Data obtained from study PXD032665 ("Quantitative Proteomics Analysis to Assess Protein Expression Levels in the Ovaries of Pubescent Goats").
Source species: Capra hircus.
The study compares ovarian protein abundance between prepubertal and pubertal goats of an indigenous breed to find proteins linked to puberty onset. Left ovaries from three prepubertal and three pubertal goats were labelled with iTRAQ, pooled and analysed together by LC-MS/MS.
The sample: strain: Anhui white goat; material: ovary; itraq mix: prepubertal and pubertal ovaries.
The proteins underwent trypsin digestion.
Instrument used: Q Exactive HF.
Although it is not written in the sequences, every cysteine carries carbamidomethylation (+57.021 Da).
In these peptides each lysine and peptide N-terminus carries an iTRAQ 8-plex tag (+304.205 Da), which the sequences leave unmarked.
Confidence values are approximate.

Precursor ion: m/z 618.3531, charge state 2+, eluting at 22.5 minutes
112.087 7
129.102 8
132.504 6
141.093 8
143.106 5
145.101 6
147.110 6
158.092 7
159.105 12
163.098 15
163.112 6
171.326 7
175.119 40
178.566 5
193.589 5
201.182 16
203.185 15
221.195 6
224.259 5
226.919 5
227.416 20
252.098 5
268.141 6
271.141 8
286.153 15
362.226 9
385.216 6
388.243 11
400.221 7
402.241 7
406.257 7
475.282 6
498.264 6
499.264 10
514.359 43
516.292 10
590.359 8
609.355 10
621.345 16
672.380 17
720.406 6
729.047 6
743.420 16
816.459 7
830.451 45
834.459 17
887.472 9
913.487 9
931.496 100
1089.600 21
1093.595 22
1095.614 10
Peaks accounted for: 830.45 [y8] | 175.12 [y1] | 834.46 [b6] | 672.38 [y6] | 743.42 [y7] | 621.35 [b4] | 286.15 [y2-NH3] | 516.29 [y4] | 609.36 [precursor-H2O^2+] | 499.26 [y4-NH3] | 271.14 [internal GVN] | 158.09 [y1-NH3] | 816.46 [b6-H2O] | 402.24 [y3] | 112.09 [imm(R-NH3)] | 406.26 [b1] | 475.28 [b2-H2O] | 720.41 [b5] | 385.22 [y3-NH3]
Best candidate: TSAGVNVQR
Posterior probability: 0.99
Monoisotopic mass: 1234.6937 Da
Error: -1.6 ppm
Bond coverage: 7 of 8
Observed mass: 1234.692 Da